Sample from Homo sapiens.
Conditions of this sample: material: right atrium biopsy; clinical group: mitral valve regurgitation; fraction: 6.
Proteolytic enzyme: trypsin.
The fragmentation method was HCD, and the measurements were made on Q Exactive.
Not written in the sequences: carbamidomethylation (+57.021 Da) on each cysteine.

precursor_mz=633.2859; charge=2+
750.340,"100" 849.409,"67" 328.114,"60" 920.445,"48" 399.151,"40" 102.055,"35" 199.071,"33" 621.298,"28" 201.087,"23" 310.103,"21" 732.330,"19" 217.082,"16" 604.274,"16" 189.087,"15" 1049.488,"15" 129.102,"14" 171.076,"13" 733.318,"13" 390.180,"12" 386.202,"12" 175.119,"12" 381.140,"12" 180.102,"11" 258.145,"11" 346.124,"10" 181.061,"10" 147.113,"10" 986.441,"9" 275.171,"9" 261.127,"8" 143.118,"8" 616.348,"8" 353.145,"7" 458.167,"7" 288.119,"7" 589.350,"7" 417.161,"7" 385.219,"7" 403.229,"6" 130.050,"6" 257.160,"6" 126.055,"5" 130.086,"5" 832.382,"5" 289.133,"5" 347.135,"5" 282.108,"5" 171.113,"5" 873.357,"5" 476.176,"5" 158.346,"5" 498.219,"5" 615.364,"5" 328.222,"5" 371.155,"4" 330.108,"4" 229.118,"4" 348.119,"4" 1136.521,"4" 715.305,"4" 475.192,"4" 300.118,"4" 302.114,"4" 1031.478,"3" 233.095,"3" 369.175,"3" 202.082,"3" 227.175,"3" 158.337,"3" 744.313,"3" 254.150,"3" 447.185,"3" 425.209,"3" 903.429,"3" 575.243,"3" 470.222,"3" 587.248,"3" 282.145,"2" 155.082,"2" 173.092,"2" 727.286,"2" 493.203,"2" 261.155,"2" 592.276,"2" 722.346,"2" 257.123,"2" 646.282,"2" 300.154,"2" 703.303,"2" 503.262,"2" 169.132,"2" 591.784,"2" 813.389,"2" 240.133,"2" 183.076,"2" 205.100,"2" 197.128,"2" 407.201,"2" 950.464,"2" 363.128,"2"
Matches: {"ESEAVEW(+31.99)QQK": "90%"}
Molecular formula: C53H80N14O22
Explained intensity: 73%
Cleavages seen: 9 of 9
Source protein: Moesin (MSN, P26038)
Residues: 439-448
Neutral mass: 1264.557 Da
Residues whose order the peaks leave open: none
Peak identities: 102.055: a1+, 129.102: y1-H2O+, 130.086: y1-NH3+, 143.118: internal AV-CO, 147.113: y1+, 171.113: internal AV, 173.092: internal EA-CO, 183.076: internal EA-H2O, 189.087: a2+, 199.071: b2-H2O+, 201.087: internal EA, 217.082: b2+, 229.118: internal VE, 257.123: internal QQ, 257.160: y2-H2O+, 258.145: y2-NH3+, 275.171: y2+, 282.145: internal EAV-H2O, 288.119: internal SEA, 300.154: internal EAV, 328.114: b3-H2O+, 330.108: internal EW(+31.99)-H2O, 346.124: b3+, 347.135: internal W(+31.99)Q, 348.119: internal EW(+31.99), 385.219: y3-H2O+, 386.202: y3-NH3+, 399.151: b4-H2O+, 403.229: y3+, 417.161: b4+, 425.209: y6++, 447.185: internal VEW(+31.99), 458.167: internal EW(+31.99)Q-H2O, 475.192: internal W(+31.99)QQ, 476.176: internal EW(+31.99)Q, 498.219: b5-H2O+, 575.243: internal VEW(+31.99)Q, 604.274: y4-NH3+, 621.298: y4+, 732.330: y5-H2O+, 733.318: y5-NH3+, 750.340: y5+, 832.382: y6-NH3+, 849.409: y6+, 920.445: y7+, 1031.478: y8-H2O+, 1049.488: y8+, 1136.521: y9+